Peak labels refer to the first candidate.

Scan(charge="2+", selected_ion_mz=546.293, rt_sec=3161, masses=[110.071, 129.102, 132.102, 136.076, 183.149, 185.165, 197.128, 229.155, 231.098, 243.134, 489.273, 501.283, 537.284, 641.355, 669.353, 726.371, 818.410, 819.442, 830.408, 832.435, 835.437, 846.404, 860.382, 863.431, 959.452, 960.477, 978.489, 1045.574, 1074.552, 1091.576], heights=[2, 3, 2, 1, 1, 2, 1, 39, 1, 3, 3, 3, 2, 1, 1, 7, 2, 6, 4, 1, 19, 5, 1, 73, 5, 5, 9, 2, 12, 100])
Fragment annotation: 1091.576 = precursor, 863.431 = b8, 229.155 = y2, 835.437 = a8, 726.371 = b7, 846.404 = b8-NH3, 960.477 = b9, 489.273 = y9^2+, 110.071 = Imm-H, 132.102 = y1, 537.284 = precursor-H2O^2+, 641.355 = a6, 669.353 = b6
Ranked matches:
1. NPMRGLGHPL, very high, 99%
Modifications: none
Formula: C47H78N16O12S
Monoisotopic mass: 1090.5706 Da
Share of listed intensity explained: 82%
Bonds covered: 5 of 9
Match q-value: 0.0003
Protein: Endothelial PAS domain-containing protein 1 (EPAS1, Q99814)
Species: Homo sapiens

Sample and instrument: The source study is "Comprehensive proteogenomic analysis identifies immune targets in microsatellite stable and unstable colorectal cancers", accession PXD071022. Sample species: Homo sapiens. Sample details: material: primary tumor tissue (colon); clinical group: mucinous adenocarcinoma; extract: HLA class I peptides (W6/32 immunoprecipitation). Digestion protocol: none (no protease). Source instrument: Orbitrap Ascend.